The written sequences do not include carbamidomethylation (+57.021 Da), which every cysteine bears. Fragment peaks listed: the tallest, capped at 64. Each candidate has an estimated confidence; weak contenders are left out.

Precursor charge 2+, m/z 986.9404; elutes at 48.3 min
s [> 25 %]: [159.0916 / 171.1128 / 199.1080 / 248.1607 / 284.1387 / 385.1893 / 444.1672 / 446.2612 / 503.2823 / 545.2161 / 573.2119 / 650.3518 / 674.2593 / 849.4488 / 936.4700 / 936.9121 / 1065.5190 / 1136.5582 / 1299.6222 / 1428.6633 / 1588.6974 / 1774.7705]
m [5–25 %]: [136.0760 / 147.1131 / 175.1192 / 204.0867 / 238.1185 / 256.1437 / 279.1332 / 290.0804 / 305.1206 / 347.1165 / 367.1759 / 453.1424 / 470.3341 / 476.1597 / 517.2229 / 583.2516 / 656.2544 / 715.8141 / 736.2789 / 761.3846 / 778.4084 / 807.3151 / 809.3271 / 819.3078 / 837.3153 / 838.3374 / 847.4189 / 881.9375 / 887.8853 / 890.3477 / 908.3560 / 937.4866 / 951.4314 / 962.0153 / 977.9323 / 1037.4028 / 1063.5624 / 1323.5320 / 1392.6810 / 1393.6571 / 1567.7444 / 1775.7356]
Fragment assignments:
m/z 136.0760: Imm-Y
m/z 147.1131: y1
m/z 159.0916: Imm-W
m/z 171.1128: a2
m/z 199.1080: b2
m/z 248.1607: y2
m/z 256.1437: PW-CO internal
m/z 284.1387: PW internal
m/z 290.0804: CE internal
m/z 347.1165: WC internal
m/z 367.1759: b3-H2O
m/z 385.1893: b3
m/z 444.1672: PWC internal
m/z 446.2612: y4
m/z 453.1424: CEY internal
m/z 476.1597: WCE internal
m/z 503.2823: y5
m/z 517.2229: a4
m/z 545.2161: b4
m/z 573.2119: PWCE internal
m/z 650.3518: y6
m/z 656.2544: b5-H2O
m/z 674.2593: b5
m/z 736.2789: PWCEY internal
m/z 761.3846: y7-NH3
m/z 778.4084: y7
m/z 807.3151: PWCEYA internal
m/z 809.3271: a6
m/z 819.3078: b6-H2O
m/z 837.3153: b6
m/z 849.4488: y8
m/z 887.8853: y15++
m/z 890.3477: b7-H2O
m/z 908.3560: b7
m/z 936.4700: y9
m/z 977.9323: parent-H2O++
m/z 1037.4028: b8
m/z 1065.5190: y10
m/z 1136.5582: y11
m/z 1299.6222: y12
m/z 1323.5320: b11
m/z 1428.6633: y13
m/z 1588.6974: y14
m/z 1774.7705: y15
Ranking:
  TPWCEYAESAQFGPTTK, 99%
Modified residues: only the fixed ones | Elemental formula: C88H125N21O29S | Theoretical neutral mass: 1971.8673 Da | Error: -0.5 ppm | Explained intensity: 83% | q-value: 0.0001 | From protein: Beta-ureidopropionase (PSYICH_LOCUS4799, A0A9P0G6J3) | Location: 134-150 | Taxon: Psylliodes chrysocephalus | Measured neutral mass: 1971.866 Da | Order taken from the database: T1-P2, P14-T15

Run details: The sample originates from Psylliodes chrysocephalus. Experimental condition: material: whole body, adult females (pool of 4). Proteolysis: trypsin. The instrument in this experiment was Q Exactive; ions were fragmented by HCD.